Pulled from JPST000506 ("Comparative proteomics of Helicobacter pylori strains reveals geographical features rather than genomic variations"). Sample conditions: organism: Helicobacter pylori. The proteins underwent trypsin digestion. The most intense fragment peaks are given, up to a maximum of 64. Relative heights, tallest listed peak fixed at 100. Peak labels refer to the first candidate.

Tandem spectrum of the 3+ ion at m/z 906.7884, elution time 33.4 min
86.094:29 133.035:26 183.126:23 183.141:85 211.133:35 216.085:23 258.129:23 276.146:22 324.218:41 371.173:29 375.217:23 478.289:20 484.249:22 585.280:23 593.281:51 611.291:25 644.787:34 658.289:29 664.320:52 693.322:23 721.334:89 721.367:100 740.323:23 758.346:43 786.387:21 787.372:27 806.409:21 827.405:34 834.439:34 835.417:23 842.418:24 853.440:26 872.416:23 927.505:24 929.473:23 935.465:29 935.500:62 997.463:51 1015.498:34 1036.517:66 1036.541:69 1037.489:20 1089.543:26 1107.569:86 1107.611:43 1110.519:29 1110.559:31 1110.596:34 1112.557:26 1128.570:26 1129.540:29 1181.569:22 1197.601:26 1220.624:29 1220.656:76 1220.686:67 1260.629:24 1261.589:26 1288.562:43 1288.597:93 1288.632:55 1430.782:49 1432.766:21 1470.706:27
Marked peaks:
935.500	y9
1036.541	y10 +T
1107.569	y11 +A
1220.656	y12 +L
1430.782	y14 +PI
758.346	b7
1015.498	b10 +IGS
1128.570	b11 +L
1288.597	b12 +C(cam)
693.322	b13++ +P
806.409	b15++ +IL
1089.543	y11-H2O
740.323	b7-H2O
997.463	b10-H2O
1110.559	b11-H2O
371.173	internal-LC(cam)P
86.094	imm L/I
ID: FGLSDHTIGSLC(cam)PILATALGASM(ox)IEK
Reliability: 0.90
Modifications: carbamidomethylation on C12 and oxidation on M23; Formula: C119H196N30O38S2; Error: -12.3 ppm; From protein: Pseudaminic acid synthase (BIZ48_00305, A0A1Q9JB36); Precursor neutral mass: 2717.343 Da; Order taken from the database: F1-T7, I8-S10, A18-K26